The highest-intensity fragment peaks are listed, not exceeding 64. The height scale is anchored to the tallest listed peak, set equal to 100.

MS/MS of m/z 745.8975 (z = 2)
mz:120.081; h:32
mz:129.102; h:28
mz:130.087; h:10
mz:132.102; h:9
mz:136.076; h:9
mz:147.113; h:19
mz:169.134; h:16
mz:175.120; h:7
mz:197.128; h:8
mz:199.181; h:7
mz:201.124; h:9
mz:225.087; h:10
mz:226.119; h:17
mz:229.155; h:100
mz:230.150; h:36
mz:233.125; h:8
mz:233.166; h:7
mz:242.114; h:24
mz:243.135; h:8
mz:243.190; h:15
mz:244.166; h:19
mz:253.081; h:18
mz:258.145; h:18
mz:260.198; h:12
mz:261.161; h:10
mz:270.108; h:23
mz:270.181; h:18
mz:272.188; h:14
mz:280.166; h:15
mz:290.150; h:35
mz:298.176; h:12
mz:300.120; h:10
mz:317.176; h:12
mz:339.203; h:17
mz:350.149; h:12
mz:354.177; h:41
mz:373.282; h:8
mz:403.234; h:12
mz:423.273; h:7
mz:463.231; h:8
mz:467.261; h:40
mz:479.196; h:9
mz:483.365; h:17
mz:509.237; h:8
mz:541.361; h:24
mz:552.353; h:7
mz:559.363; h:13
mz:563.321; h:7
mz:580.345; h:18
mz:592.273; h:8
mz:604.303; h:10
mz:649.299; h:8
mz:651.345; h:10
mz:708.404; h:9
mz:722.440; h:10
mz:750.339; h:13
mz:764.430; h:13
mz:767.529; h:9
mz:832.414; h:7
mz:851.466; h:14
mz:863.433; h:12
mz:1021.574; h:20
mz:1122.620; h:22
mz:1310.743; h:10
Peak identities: 129.10 is y(1)-H2O, 130.09 is y(1)-NH3, 136.08 is immonium Y, 147.11 is y(1), 242.11 is a(2), 260.20 is y(2), 270.11 is b(2), 373.28 is y(3), 509.24 is b(5)-H2O, 559.36 is y(4), 851.47 is y(6), 1021.57 is y(8), 1122.62 is y(9)
Candidate sequences: {"(cam)-DPVTGIEYWIIK": "about even, 60%", "D(cam)PVTGIEYWIIK": "less likely, 5%"}
The peaks do not settle the modification site.
Neutral mass: 1489.780 Da

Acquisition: Sample species: Mus musculus. The sample: strain: C57BL/6; material: knee joint cartilage; health: osteoarthritis (anterior cruciate ligament transection). Cleaved with trypsin. Note that the instrument was Q Exactive HF.